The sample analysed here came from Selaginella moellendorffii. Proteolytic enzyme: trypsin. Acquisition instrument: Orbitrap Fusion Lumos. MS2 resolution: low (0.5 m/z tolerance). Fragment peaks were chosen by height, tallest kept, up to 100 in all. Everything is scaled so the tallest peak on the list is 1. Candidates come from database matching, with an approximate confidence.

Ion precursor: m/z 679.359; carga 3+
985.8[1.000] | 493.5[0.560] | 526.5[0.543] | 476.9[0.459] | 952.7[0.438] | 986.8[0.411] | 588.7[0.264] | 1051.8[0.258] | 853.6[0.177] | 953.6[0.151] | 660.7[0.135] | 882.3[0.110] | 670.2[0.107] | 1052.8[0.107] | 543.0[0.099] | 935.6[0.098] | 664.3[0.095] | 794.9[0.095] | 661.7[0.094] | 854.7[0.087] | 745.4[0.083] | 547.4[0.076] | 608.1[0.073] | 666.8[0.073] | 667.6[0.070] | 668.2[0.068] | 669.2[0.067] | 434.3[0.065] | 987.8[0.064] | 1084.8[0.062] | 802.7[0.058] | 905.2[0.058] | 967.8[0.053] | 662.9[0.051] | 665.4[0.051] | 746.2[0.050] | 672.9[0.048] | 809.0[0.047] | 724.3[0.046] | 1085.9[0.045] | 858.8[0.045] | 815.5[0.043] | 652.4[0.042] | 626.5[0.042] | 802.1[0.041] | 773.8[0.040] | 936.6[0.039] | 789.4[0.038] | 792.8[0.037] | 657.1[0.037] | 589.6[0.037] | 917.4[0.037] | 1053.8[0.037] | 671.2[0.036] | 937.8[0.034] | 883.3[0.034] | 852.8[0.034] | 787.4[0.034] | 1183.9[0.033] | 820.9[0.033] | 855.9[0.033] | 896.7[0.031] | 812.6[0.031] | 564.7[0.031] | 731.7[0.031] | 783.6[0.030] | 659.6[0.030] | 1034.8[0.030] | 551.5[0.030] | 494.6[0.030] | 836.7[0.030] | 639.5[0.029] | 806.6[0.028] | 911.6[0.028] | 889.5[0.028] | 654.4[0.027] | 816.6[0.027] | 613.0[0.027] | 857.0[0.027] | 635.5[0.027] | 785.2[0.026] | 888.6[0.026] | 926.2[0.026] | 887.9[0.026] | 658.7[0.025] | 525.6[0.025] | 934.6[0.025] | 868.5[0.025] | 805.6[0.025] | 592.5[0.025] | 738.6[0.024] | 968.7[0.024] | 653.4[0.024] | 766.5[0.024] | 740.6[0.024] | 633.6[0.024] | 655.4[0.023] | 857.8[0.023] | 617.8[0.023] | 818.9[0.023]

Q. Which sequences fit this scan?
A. M[+15.9949]VSNLYEVVPDILLETGK 0.99

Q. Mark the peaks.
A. 434.3 y4 | 476.9 b8++ | 493.5 y9++ | 526.5 b9++ | 543.0 y10++ | 547.4 y5 | 660.7 y6 | 745.4 b13++ | 773.8 y7 | 853.6 b7 | 854.7 b7 isotope | 935.6 b8-NH3 | 936.6 b8-NH3 isotope | 952.7 b8 | 953.6 b8 isotope | 985.8 y9 | 986.8 y9 isotope | 1051.8 b9 | 1052.8 b9 isotope | 1084.8 y10 | 1085.9 y10 isotope | 1183.9 y11

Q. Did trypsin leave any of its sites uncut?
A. Zero missed sites.

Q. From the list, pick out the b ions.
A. b7, b8, b9 and b13.

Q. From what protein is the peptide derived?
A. Citrate synthase (SELMODRAFT_228235, D8RSK2), residues 379 to 396; it is shared, with other genes numbering 1.